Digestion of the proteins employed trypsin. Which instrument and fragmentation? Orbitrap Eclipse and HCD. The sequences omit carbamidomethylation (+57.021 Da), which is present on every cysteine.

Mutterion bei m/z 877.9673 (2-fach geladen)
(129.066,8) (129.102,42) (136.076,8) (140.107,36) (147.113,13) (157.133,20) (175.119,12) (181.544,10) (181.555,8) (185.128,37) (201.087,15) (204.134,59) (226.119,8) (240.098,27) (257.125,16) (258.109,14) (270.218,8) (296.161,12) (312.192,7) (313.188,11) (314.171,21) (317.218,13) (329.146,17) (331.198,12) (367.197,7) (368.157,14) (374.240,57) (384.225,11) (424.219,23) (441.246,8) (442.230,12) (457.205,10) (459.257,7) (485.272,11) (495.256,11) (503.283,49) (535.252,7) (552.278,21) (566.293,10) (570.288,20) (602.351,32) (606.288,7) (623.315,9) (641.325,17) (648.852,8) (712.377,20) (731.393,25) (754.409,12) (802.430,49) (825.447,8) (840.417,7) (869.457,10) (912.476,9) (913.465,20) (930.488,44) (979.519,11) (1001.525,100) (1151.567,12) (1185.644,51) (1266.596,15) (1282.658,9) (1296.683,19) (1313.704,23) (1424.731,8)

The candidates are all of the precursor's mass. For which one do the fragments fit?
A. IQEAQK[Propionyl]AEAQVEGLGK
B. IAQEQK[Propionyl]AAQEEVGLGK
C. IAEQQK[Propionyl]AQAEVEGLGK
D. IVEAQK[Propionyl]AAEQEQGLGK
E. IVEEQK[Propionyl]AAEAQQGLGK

The answer is IAEQQK[Propionyl]AQAEVEGLGK, option C. Totals of matched b and y ions: 14 for A, 16 for B, 18 for C, 4 for D and 4 for E.

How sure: fairly high, 90%
Identified fragments: 147.113: y1 +K; 204.134: y2 +G; 317.218: y3 +L; 374.240: y4 +G; 503.283: y5 +E; 602.351: y6 +V; 731.393: y7 +E; 802.430: y8 +A; 930.488: y9 +Q; 1001.525: y10 +A; 1185.644: y11 +K[Propionyl]; 1313.704: y12 +Q; 185.128: b2 +IA; 314.171: b3 +E; 442.230: b4 +Q; 570.288: b5 +Q; 754.409: b6 +K[Propionyl]; 825.447: b7 +A; 129.102: y1-H2O; 485.272: y5-H2O; 912.476: y9-H2O; 913.465: y9-NH3; 1296.683: y12-NH3; 1424.731: y13-NH3; 712.377: y13-H2O^2+; 296.161: b3-H2O; 424.219: b4-H2O; 552.278: b5-H2O; 157.133: a2; 869.457: parent-NH3^2+; 201.087: int(AE); 240.098: int(EQ-H2O); 257.125: int(QQ); 258.109: int(EQ); 313.188: int(QK[Propionyl]); 329.146: int(AEQ); 384.225: int(QK[Propionyl]A); 441.246: int(QQK[Propionyl]); 457.205: int(AEQQ)